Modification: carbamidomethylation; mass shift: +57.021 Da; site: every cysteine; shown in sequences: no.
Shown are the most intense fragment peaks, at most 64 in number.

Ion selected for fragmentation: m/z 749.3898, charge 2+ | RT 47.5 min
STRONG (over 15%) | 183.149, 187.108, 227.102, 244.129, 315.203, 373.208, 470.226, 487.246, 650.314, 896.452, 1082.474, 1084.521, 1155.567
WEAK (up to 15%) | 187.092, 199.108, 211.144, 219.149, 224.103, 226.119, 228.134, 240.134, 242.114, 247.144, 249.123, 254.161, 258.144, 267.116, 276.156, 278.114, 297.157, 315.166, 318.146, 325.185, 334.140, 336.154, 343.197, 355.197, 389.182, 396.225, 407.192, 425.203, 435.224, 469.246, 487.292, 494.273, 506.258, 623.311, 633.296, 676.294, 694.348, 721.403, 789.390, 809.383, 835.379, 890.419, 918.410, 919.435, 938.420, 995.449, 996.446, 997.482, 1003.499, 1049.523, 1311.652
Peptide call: SVGVASTFVYNPEK
P(correct): 90%
Modified residues: none | Elemental formula: C68H104N16O22 | Calculated monoisotopic mass: 1496.7511 Da | Error: +9.3 ppm | Share of listed intensity explained: 69% | Bonds covered: 9 of 13 | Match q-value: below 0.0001 | Source protein: Glutamamyl carboxypeptidase (LMXM_08_29_1570, E9ALR7) | Position in protein: 38-51 | Species: Leishmania mexicana
Peak annotations: 276.156 is y2; 373.208 is y3; 487.246 is y4; 650.314 is y5; 896.452 is y7; 1084.521 is y9; 1155.567 is y10; 1311.652 is y12; 187.108 is b2; 244.129 is b3; 343.197 is b4; 258.144 is y2-H2O; 355.197 is y3-H2O; 470.226 is y4-NH3; 226.119 is b3-H2O; 325.185 is b4-H2O; 396.225 is b5-H2O; 315.203 is a4; 199.108 is int PE-CO; 219.149 is int FV-CO; 227.102 is int PE; 228.134 is int GVA; 247.144 is int FV; 249.123 is int TF; 278.114 is int YN; 315.166 is int GVAS; 318.146 is int STF-H2O; 336.154 is int STF; 407.192 is int ASTF; 435.224 is int STFV

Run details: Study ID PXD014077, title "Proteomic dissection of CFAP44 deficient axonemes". The biological material was derived from Leishmania mexicana MHOM/GT/2001/U1103. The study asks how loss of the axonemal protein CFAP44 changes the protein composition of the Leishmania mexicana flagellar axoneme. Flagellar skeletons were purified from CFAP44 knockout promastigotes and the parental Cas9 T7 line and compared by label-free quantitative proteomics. Recorded for this sample: strain: MHOM/GT/2001/U1103 Cas9 T7; material: flagellar skeletons (axonemes) of promastigotes; genotype: parental (Cas9 T7); extract: detergent- and salt-insoluble flagellar skeleton fraction. Digestion was done with trypsin. The instrument was Q Exactive, and the fragmentation method was HCD.